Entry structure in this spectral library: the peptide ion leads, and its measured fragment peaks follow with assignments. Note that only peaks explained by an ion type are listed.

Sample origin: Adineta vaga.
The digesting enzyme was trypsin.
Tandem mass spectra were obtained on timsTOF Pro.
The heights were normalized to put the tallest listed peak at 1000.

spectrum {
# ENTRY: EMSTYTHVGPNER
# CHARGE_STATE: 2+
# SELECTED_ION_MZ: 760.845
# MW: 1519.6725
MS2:
- 515.260 ... 18 (y(4))
- 572.279 ... 108 (y(5))
- 594.222 ... 11 (b(5)-H2O)
- 630.801 ... 23 (y(11)++)
- 671.349 ... 48 (y(6))
- 695.276 ... 19 (b(6)-H2O)
- 696.323 ... 16 (y(12)++)
- 808.404 ... 45 (y(7))
- 832.336 ... 16 (b(7)-H2O)
- 850.341 ... 30 (b(7))
- 909.454 ... 56 (y(8))
- 949.410 ... 29 (b(8))
- 1072.519 ... 41 (y(9))
- 1520.680 ... 1000 (prec)
}
How sure: firm, 99%

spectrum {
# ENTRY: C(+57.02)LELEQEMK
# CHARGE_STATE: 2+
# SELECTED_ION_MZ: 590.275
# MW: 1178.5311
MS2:
- 243.133 ... 33 (internal LE)
- 246.127 ... 341 (a(2))
- 274.124 ... 58 (b(2))
- 278.154 ... 27 (y(2))
- 385.153 ... 27 (b(3)-H2O)
- 389.183 ... 147 (y(3)-H2O)
- 403.165 ... 248 (b(3))
- 407.196 ... 113 (y(3))
- 500.239 ... 149 (internal ELEQ)
- 516.250 ... 63 (b(4))
- 518.224 ... 82 (y(4)-NH3)
- 535.253 ... 194 (y(4))
- 645.292 ... 105 (b(5))
- 664.298 ... 378 (y(5))
- 777.381 ... 600 (y(6))
- 888.414 ... 193 (y(7)-H2O)
- 902.394 ... 36 (b(7))
- 906.423 ... 1000 (y(7))
- 1019.512 ... 155 (y(8))
}
How sure: firm, 99%

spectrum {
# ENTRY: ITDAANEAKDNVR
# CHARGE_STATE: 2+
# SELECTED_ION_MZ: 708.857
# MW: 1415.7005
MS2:
- 330.171 ... 27 (b(3))
- 388.232 ... 35 (y(3))
- 401.204 ... 29 (b(4))
- 444.244 ... 15 (a(5))
- 454.236 ... 15 (b(5)-H2O)
- 464.235 ... 11 (y(8)-H2O++)
- 472.235 ... 16 (b(5))
- 503.256 ... 65 (y(4))
- 508.758 ... 16 (y(9)++)
- 568.273 ... 10 (b(6)-H2O)
- 593.279 ... 30 (y(11)-NH3++)
- 631.353 ... 38 (y(5))
- 643.306 ... 21 (y(12)-H2O++)
- 699.848 ... 12 (prec-H2O++)
- 700.338 ... 18 (prec-NH3++)
- 702.390 ... 129 (y(6))
- 715.324 ... 10 (b(7))
- 786.359 ... 14 (b(8))
- 814.412 ... 24 (y(7)-NH3)
- 831.433 ... 71 (y(7))
- 928.450 ... 30 (y(8)-NH3)
- 945.479 ... 151 (y(8))
- 999.479 ... 29 (y(9)-NH3)
- 1016.514 ... 146 (y(9))
- 1087.547 ... 130 (y(10))
- 1185.545 ... 31 (y(11)-NH3)
- 1202.573 ... 216 (y(11))
- 1303.629 ... 232 (y(12))
- 1416.708 ... 1000 (prec)
}
How sure: firm, 99%